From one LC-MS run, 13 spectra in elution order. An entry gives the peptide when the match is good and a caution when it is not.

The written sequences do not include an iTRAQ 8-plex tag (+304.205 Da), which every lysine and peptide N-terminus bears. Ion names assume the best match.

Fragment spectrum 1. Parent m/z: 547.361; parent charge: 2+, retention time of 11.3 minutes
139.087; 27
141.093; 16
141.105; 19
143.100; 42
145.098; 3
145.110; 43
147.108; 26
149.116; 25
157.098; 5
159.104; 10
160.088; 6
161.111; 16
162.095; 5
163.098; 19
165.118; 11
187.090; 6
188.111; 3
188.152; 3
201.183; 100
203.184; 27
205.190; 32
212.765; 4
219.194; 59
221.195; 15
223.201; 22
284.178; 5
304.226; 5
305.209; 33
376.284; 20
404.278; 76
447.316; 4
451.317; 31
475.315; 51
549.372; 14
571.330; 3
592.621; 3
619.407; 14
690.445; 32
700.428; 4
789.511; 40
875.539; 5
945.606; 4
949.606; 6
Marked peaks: none made
Best candidate: unknown
Precursor neutral mass: 1092.707 Da

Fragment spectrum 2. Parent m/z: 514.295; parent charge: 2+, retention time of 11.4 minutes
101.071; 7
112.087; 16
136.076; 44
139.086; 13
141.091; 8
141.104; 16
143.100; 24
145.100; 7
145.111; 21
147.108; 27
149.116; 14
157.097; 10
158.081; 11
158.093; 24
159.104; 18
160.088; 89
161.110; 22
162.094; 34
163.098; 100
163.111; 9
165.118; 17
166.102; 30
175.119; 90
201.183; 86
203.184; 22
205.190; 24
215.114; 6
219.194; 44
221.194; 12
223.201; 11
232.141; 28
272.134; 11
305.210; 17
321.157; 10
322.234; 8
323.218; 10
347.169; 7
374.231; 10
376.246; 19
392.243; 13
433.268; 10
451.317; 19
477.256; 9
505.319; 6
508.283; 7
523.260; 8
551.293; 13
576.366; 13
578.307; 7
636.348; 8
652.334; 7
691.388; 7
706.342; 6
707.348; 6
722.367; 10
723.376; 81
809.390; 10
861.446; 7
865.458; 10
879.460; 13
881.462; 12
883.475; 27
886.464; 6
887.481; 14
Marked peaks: none made
Best candidate: not identified
Precursor neutral mass: 1026.575 Da

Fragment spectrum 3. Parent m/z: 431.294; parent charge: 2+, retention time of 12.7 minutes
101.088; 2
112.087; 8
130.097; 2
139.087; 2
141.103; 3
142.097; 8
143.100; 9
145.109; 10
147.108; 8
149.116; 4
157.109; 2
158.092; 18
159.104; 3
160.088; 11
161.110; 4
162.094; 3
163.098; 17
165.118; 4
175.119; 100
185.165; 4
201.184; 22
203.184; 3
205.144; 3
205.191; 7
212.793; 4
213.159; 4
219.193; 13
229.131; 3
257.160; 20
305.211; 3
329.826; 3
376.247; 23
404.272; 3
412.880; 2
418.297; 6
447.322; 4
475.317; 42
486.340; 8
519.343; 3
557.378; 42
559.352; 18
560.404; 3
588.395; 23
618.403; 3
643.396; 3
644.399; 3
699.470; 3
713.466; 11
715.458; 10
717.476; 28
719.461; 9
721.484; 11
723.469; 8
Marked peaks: none made
Best candidate: no reliable match
Precursor neutral mass: 860.573 Da

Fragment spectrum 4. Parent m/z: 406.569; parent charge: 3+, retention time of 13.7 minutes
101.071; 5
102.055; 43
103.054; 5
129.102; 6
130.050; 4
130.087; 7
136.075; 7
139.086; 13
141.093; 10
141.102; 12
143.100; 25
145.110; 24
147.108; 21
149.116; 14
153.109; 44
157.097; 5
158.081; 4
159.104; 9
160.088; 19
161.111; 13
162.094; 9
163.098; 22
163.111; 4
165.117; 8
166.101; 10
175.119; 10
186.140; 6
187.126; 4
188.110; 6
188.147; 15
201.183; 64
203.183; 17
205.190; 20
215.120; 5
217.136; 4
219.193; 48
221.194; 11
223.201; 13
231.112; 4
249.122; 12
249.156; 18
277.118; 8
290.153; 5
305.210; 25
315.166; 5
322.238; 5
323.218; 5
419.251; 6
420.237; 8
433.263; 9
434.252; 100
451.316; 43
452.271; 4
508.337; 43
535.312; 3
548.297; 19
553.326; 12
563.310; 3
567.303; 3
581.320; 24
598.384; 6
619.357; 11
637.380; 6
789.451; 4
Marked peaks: none made
Best candidate: none found
Precursor neutral mass: 1216.685 Da

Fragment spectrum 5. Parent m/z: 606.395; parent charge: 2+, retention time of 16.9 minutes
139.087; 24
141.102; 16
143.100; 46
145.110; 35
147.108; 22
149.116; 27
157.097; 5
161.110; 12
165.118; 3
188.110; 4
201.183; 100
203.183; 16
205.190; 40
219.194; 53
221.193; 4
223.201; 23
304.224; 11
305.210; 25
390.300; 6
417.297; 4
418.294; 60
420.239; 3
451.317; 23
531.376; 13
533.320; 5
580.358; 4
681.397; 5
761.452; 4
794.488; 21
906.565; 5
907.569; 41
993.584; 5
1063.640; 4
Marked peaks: none made
Best candidate: no reliable match
Precursor neutral mass: 1210.775 Da

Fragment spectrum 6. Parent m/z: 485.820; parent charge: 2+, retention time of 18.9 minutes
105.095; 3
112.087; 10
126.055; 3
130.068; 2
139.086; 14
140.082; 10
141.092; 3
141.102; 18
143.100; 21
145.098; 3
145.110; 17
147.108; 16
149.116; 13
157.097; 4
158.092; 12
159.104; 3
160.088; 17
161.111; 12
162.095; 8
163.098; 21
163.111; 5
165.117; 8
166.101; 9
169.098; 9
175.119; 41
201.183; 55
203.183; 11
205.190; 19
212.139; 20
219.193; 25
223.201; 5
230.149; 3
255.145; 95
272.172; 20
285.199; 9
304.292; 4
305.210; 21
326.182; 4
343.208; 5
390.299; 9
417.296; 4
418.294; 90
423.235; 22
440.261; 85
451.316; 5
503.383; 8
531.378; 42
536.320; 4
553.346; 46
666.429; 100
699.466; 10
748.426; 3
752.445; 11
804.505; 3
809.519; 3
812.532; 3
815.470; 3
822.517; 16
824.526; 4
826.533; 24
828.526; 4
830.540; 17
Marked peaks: none made
Best candidate: unidentified
Precursor neutral mass: 969.625 Da

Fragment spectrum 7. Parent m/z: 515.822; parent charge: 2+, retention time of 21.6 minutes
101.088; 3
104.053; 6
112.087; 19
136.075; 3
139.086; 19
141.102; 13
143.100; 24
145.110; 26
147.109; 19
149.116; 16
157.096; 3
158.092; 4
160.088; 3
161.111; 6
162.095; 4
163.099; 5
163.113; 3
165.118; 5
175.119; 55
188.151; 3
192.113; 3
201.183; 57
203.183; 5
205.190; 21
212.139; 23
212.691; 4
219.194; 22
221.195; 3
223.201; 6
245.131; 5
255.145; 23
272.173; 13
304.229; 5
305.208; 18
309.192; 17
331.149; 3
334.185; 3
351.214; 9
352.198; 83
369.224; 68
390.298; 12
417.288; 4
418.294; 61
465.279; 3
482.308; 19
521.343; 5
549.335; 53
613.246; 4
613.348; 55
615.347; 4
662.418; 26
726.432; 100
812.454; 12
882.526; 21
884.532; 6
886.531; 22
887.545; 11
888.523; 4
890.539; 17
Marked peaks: none made
Best candidate: no reliable match
Precursor neutral mass: 1029.629 Da

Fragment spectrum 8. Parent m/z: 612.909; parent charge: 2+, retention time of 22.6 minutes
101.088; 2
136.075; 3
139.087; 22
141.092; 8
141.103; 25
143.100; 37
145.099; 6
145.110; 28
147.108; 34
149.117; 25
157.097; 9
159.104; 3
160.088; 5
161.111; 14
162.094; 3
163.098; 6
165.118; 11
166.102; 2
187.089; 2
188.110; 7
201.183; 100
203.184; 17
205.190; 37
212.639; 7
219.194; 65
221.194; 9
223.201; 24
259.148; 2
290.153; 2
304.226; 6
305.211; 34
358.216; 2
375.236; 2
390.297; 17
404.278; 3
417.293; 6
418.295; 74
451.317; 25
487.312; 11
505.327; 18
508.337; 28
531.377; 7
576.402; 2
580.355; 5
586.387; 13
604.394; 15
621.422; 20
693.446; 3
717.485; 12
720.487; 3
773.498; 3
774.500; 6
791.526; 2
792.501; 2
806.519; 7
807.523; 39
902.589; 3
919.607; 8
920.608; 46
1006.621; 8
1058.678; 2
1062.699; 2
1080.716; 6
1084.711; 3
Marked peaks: none made
Best candidate: none found
Precursor neutral mass: 1223.803 Da

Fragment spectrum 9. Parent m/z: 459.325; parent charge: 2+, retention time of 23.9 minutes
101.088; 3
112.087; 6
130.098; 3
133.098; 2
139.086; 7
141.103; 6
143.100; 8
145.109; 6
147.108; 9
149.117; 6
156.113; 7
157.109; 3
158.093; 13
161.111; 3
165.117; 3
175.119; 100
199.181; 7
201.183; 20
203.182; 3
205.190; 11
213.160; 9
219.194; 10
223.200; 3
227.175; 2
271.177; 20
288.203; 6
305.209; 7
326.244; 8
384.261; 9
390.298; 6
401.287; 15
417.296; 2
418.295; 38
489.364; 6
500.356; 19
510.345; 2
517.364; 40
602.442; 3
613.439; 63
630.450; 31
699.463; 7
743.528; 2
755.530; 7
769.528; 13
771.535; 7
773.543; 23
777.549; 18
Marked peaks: none made
Best candidate: unassigned
Precursor neutral mass: 916.635 Da

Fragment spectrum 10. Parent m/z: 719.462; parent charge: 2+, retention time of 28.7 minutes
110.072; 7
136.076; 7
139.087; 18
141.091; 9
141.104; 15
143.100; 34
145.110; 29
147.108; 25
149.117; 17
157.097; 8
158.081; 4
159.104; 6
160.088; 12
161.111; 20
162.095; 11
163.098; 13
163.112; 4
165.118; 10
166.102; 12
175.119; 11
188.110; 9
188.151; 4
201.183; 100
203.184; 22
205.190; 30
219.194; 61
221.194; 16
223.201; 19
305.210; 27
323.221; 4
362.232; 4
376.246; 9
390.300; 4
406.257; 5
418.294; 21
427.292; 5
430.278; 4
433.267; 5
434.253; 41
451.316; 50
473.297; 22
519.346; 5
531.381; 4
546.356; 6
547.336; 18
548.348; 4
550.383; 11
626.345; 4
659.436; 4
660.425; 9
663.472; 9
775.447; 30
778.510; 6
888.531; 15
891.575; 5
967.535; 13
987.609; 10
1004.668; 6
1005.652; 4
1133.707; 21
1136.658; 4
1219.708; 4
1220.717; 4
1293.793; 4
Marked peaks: y_1 (451.316); y_2 (550.383); y_3 (663.472); y_4 (778.510); y_5 (891.575); y_6 (1004.668); b_1 (434.253); b_2 (547.336); b_3 (660.425); b_4 (775.447); b_5 (888.531); b_6 (987.609); a_1 (406.257); a_2 (519.346); cleaved tag (305.210)
Best candidate: ELLDIVK - 90%
Mods: only the fixed ones | Precursor neutral mass: 1436.909 Da

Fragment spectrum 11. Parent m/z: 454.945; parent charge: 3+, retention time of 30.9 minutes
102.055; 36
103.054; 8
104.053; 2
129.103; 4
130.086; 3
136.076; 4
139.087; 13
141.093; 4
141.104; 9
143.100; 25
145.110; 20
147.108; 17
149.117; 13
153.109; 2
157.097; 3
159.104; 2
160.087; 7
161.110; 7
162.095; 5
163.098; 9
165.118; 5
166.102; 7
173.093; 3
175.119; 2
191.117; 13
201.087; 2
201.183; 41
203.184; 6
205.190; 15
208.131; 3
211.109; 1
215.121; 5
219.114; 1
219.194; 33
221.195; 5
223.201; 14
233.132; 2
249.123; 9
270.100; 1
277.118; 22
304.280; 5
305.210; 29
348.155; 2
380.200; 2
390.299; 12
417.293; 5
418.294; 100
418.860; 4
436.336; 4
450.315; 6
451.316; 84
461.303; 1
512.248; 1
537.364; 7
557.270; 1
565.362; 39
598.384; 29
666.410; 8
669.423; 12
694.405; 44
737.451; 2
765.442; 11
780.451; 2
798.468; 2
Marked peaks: none made
Best candidate: none found
Precursor neutral mass: 1361.813 Da

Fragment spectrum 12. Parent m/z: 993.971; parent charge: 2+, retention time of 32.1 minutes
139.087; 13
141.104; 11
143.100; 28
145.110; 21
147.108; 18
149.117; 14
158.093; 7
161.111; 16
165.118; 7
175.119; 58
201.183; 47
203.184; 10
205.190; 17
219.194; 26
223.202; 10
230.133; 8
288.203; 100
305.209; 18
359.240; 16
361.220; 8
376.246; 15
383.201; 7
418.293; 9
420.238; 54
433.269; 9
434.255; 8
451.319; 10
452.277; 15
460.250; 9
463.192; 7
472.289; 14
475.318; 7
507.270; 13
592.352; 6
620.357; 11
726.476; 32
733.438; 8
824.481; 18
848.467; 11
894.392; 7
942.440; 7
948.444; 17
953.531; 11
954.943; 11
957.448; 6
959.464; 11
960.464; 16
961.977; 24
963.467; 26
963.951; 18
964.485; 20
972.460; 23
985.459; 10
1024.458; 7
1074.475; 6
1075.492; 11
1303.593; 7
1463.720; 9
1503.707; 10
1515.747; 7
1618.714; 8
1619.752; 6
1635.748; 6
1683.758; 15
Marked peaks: none made
Best candidate: unknown
Precursor neutral mass: 1985.927 Da

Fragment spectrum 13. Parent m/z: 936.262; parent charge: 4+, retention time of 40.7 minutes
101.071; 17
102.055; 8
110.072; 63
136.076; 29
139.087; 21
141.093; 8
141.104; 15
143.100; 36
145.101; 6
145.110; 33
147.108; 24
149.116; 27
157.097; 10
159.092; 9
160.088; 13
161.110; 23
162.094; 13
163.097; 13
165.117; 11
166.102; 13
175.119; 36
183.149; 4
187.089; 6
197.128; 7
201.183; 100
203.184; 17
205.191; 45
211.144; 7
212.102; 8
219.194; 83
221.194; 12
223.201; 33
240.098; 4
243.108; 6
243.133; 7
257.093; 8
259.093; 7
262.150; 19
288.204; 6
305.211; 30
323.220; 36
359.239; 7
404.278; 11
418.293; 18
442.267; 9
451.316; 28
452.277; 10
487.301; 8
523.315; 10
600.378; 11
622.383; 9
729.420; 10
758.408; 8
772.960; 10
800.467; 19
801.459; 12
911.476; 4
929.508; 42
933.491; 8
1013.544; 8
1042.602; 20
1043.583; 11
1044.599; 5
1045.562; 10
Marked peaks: none made
Best candidate: unassigned
Precursor neutral mass: 3741.019 Da

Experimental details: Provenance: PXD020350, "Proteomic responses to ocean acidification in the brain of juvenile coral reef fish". The biological material was derived from Acanthochromis polyacanthus. Conditions of this sample: material: whole brain; time: juvenile, 5 weeks old; extract: protein, tryptic peptides, SCX fractionated; mixed channels: control and elevated CO2 (short-term, long-term, inter-generational) for sensitive and tolerant parental phenotypes. Proteolysis: trypsin. Acquired on Q Exactive HF.